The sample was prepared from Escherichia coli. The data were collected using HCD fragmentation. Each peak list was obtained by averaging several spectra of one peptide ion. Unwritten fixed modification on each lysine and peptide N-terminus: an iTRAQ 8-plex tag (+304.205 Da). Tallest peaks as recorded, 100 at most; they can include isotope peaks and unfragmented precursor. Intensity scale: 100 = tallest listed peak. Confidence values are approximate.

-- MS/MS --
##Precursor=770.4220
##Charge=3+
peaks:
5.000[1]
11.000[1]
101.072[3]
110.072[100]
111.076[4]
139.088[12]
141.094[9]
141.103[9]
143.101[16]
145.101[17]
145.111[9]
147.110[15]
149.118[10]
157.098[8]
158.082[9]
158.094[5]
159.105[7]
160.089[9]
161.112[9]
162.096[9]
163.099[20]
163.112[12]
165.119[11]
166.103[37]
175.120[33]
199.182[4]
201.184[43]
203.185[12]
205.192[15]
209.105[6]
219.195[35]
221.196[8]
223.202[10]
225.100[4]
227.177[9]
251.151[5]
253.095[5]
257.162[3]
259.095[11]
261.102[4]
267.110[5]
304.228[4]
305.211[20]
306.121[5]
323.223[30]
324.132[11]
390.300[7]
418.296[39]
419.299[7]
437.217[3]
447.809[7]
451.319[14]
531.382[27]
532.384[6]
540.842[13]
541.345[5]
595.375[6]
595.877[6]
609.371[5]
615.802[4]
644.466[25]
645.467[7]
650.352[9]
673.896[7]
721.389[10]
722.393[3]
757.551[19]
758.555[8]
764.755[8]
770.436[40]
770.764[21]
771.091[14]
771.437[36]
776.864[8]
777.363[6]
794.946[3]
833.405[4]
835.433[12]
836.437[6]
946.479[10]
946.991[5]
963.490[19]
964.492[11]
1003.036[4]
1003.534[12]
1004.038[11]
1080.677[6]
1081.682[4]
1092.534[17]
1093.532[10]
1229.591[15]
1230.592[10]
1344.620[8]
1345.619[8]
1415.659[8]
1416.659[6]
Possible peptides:
1) ILILHADHEQNASTSTVR, very high
Backbone bonds with an ion: 13 of 17
Protein: Citrate synthase (gltA, P0ABH7)
Peak assignments: imm(H) 110.072, parent+++ 770.436, b1 418.296, parent+++ 3rd isotope 771.437, y1 175.120, b2 531.382, b3 644.466, parent+++ isotope 770.764, intact tag 305.211, b4 757.551, y9 963.490, y10 1092.534, y11 1229.591, parent+++ 2nd isotope 771.091, b7++ 540.842, y8 835.433, internal-HAD 324.132, y9 isotope 964.492, y11 isotope 1230.592, y7 721.389, y10 isotope 1093.532, y17++ 946.479, y6 650.352, internal-LI 227.177, y14++ 776.864, y13 1415.659, parent-NH3+++ 764.755, y12 isotope 1345.619, y12 1344.620, b4 isotope 758.555, b3 isotope 645.467, b1 isotope 419.299, b5++ 447.809, b9++ 673.896, a1 390.300, y14++ isotope 777.363, y8 isotope 836.437, b7 1080.677, y13 isotope 1416.659, internal-HA 209.105, b2 isotope 532.384, internal-DH 253.095, b7++ isotope 541.345, internal-HE 267.110, b8++ 609.371, y1-NH3 158.094, internal-LH 251.151, y17++ isotope 946.991, imm(H) isotope 111.076, internal-LI-CO 199.182, internal-DH-CO 225.100, y15++ 833.405, b7 isotope 1081.682, y7 isotope 722.393, internal-LHAD 437.217, y2-NH3 257.162, imm(Q) 101.072, b11++ 794.946